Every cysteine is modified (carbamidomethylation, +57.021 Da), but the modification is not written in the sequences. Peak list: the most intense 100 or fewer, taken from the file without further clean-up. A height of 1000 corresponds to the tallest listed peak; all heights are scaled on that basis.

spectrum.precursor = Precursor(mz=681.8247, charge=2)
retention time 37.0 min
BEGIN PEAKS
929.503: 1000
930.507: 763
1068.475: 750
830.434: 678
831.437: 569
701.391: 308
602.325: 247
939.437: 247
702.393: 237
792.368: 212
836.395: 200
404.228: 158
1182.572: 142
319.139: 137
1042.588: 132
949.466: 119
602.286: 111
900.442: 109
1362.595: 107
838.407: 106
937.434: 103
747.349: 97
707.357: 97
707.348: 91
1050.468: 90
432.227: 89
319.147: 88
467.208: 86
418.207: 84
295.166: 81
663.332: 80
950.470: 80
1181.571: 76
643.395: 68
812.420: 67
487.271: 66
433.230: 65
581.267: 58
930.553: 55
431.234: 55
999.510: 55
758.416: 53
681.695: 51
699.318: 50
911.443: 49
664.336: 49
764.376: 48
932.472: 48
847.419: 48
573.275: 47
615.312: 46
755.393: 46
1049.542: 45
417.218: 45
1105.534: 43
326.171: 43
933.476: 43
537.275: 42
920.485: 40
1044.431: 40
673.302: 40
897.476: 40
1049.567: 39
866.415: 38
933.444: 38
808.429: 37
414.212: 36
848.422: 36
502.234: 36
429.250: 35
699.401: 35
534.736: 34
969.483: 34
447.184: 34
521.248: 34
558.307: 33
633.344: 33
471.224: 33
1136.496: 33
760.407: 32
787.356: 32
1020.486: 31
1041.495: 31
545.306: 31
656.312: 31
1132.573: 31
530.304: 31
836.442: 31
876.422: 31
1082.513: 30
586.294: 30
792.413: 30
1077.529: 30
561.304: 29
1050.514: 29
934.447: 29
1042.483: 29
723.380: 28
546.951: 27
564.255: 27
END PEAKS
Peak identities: y2 +LY 295.17 | b4 467.21 | b5 +P 564.26 | b6 +V 663.33 | b7 +E 792.37 | b8 +F 939.44 | b9 +E 1068.48 | b9++ 534.74 | b10 +L 1181.57 | b9-H2O 1050.47 | a7 764.38 | a8 911.44 | prec-NH3++ 673.30 | internal-PVE 326.17 | internal-PHPVEF 707.35 | b6 isotope 664.34
Proposed peptide: MTPHPVEFELY
How sure: 0.99
Elemental formula: C64H91N13O18S | Calculated mass: 1361.6326 Da | Precursor mass error: +1.7 ppm | Bonds covered: 7 of 10 | Protein: Glutamine synthetase (glnA, P0A9C7) | Residues whose order the peaks leave open: M1-H4

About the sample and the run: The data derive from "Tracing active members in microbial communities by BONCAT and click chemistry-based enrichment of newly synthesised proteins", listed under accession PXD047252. Organisms in this study: Saccharomyces cerevisiae and Escherichia coli str. K-12 substr. W3110. Cleaved with trypsin. Measurements were performed with Bruker Daltonics timsTOF series as the instrument.